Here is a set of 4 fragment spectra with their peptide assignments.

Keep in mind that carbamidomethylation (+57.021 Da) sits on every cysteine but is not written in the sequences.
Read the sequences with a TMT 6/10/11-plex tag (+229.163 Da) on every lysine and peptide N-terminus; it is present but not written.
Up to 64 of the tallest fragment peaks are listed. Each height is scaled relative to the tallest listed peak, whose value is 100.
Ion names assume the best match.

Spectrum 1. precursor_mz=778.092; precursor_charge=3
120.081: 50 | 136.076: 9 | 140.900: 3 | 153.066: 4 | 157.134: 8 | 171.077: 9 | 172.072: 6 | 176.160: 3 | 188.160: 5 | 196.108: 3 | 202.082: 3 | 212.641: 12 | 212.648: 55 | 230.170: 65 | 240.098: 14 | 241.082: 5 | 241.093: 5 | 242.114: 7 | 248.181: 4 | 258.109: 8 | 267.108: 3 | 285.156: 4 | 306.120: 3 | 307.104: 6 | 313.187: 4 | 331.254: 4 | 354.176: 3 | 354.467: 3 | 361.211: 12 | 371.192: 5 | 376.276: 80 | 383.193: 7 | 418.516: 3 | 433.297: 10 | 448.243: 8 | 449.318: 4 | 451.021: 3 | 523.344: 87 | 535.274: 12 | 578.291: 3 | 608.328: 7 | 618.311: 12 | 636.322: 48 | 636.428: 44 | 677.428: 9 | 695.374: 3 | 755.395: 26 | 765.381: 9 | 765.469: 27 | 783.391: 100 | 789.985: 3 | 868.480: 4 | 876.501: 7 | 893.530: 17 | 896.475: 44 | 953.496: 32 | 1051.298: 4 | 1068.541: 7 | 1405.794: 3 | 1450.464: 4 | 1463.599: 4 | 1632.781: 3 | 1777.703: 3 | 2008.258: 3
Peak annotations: 376.276 (y1); 523.344 (y2); 636.428 (y3); 765.469 (y4); 893.530 (y5); 361.211 (b1); 448.243 (b2); 535.274 (b3); 636.322 (b4); 783.391 (b5); 896.475 (b6); 953.496 (b7); 876.501 (y5-NH3); 618.311 (b4-H2O); 765.381 (b5-H2O); 608.328 (a4); 755.395 (a5); 868.480 (a6); 172.072 (internal-GN); 202.082 (internal-NS); 240.098 (internal-QE-H2O); 258.109 (internal-QE); 285.156 (internal-IGN); 313.187 (internal-AIQ); 371.192 (internal-IQE); 120.081 (imm(F)); 230.170 (whole tag)
Candidate: MSSTFIGNSTAIQELFK
Estimated probability: 98%
Modifications: only the fixed ones
Theoretical neutral mass: 2331.2550 Da
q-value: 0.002
Measured neutral mass: 2331.254 Da

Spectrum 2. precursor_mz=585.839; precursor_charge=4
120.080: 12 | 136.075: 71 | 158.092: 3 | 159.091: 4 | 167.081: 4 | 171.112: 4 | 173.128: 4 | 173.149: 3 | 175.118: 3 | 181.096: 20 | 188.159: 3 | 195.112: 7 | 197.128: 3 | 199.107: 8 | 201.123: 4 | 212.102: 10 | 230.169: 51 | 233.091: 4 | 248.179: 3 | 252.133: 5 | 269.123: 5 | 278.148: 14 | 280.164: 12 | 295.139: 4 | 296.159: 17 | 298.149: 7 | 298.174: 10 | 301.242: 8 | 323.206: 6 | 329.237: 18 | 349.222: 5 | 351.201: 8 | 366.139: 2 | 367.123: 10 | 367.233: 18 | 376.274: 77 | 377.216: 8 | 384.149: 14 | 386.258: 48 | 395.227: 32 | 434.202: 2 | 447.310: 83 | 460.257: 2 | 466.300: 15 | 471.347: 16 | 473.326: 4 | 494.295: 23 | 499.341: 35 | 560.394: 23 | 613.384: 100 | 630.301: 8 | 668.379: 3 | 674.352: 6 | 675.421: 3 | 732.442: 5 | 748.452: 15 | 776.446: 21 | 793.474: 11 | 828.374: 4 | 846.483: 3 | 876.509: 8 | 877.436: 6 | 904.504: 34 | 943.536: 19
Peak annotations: 376.274 (y1); 447.310 (y2); 560.394 (y3); 675.421 (y4); 732.442 (y5); 846.483 (y6); 943.536 (y7); 329.237 (b1); 386.258 (b2); 499.341 (b3); 613.384 (b4); 776.446 (b5); 904.504 (b6); 301.242 (a1); 471.347 (a3); 748.452 (a5); 876.509 (a6); 171.112 (internal-GI); 173.128 (internal-TV-CO); 181.096 (internal-PT-H2O); 195.112 (internal-PP); 197.128 (internal-VP); 199.107 (internal-PT); 201.123 (internal-TV); 212.102 (internal-PN); 269.123 (internal-PNG); 278.148 (internal-PPT-H2O); 280.164 (internal-PTV-H2O); 296.159 (internal-PPT); 298.174 (internal-PTV); 384.149 (internal-PNGD); 395.227 (internal-PPTV); 494.295 (internal-PPTVV); 136.075 (imm(Y)); 230.169 (whole tag)
Candidate: VGINYQPPTVVPNGDLAK
Estimated probability: 99%
Modifications: only the fixed ones
Theoretical neutral mass: 2339.3255 Da
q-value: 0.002
Measured neutral mass: 2339.327 Da

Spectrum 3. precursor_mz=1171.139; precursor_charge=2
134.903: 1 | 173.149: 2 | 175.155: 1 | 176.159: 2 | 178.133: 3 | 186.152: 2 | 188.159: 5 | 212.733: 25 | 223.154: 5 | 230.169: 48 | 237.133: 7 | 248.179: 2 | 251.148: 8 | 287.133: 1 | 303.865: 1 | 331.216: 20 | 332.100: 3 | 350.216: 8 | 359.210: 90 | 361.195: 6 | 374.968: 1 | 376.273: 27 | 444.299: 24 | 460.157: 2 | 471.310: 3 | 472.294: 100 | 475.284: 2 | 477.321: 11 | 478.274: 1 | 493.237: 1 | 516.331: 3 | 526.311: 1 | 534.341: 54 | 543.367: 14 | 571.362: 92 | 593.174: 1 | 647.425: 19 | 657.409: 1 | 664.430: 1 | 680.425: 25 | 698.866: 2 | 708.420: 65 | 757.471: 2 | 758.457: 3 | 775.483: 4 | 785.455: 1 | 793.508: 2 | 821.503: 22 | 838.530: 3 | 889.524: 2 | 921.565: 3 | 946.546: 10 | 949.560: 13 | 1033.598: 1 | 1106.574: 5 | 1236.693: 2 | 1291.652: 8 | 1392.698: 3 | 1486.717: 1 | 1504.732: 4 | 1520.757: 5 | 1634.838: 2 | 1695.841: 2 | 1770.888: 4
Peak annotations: 376.273 (y1); 477.321 (y2); 534.341 (y3); 647.425 (y4); 775.483 (y5); 889.524 (y6); 946.546 (y7); 1106.574 (y8); 1291.652 (y10); 1392.698 (y11); 1520.757 (y12); 1770.888 (y14); 359.210 (b1); 472.294 (b2); 571.362 (b3); 708.420 (b4); 821.503 (b5); 949.560 (b6); 516.331 (y3-H2O); 757.471 (y5-H2O); 758.457 (y5-NH3); 331.216 (a1); 444.299 (a2); 543.367 (a3); 680.425 (a4); 793.508 (a5); 921.565 (a6); 223.154 (internal-HL-CO); 237.133 (internal-VH); 251.148 (internal-HL); 287.133 (internal-QTG); 332.100 (internal-CGN); 350.216 (internal-IVH); 460.157 (internal-QCGN); 478.274 (internal-VHLQ); 230.169 (whole tag)
Candidate: EIVHLQTGQCGNQIGTK
Estimated probability: 99%
Modifications: only the fixed ones
Theoretical neutral mass: 2340.2626 Da
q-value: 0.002
Measured neutral mass: 2340.263 Da

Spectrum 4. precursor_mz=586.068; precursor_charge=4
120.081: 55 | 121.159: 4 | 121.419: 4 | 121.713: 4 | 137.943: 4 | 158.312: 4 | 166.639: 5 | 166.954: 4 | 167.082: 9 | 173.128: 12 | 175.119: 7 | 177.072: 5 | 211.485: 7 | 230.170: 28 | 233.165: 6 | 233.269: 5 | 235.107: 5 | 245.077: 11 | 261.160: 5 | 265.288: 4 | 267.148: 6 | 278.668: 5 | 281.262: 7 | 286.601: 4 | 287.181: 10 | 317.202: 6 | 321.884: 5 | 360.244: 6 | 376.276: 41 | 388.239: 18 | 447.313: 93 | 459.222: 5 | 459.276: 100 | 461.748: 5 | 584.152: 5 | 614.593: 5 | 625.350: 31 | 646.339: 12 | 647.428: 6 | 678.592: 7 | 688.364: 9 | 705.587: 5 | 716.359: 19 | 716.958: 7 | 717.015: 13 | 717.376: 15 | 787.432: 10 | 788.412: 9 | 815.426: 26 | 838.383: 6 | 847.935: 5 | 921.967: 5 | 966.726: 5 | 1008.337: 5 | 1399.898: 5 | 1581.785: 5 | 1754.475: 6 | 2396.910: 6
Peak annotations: 376.276 (y1); 447.313 (y2); 647.428 (y4); 317.202 (b1); 388.239 (b2); 459.276 (b3); 716.359 (b5); 815.426 (b6); 360.244 (a2); 688.364 (a5); 787.432 (a6); 233.165 (internal-LF-CO); 245.077 (internal-DE); 261.160 (internal-LF); 120.081 (imm(F)); 230.170 (whole tag)
Candidate: SAAPCVLFFDELDSIAK
Estimated probability: 99%
Modifications: only the fixed ones
Theoretical neutral mass: 2340.2441 Da
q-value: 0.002
Measured neutral mass: 2340.243 Da

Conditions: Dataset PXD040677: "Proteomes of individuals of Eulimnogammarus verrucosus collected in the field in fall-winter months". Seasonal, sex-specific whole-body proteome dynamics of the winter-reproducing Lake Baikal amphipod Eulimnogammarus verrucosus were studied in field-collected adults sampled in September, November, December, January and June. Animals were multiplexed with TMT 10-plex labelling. The sample was digested using trypsin. The peptides were measured on Q Exactive HF. Where isotope peaks gave a fragment's charge, it was converted to its singly charged m/z.